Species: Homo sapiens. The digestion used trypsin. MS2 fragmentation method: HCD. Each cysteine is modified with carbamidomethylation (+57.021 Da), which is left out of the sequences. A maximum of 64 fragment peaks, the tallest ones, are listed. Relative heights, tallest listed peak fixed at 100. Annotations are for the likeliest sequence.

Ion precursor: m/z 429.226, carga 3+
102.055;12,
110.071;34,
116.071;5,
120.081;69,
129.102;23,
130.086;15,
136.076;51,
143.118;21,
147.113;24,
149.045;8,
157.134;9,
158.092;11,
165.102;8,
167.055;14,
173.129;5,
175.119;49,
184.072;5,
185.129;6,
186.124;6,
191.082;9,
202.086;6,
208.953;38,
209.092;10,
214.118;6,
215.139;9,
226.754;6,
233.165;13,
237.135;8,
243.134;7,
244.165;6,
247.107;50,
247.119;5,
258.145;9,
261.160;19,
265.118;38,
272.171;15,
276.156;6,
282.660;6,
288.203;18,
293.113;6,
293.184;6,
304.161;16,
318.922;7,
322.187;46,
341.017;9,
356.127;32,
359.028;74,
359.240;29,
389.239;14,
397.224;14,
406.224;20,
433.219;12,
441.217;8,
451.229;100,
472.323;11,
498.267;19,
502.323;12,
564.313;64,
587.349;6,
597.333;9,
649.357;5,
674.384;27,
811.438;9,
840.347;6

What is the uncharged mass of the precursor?
1284.656 Da = 3 × (m/z − 1.00728).

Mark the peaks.
y1 +R (175.12), y2 +L (288.20), y3 +A (359.24), y4 +L (472.32), y5 +D (587.35), y6 +S (674.38), y7 +H (811.44), y7^2 (406.22), y1-NH3 (158.09), imm. H (110.07), imm. F (120.08)

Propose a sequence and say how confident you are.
{"NNFVHSDLALR": "firm, 99%"}

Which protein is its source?
Serine/threonine-protein kinase LMTK1 (AATK, Q6ZMQ8), residues 247 to 257.

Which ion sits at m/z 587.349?
You are looking at y5 at m/z 587.349, which corresponds to the last 5 residues (DLALR), charge 1+.

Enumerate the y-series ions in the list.
y1, y2, y3, y4, y5, y6 and y7.

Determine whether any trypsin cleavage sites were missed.
Missed sites: 0.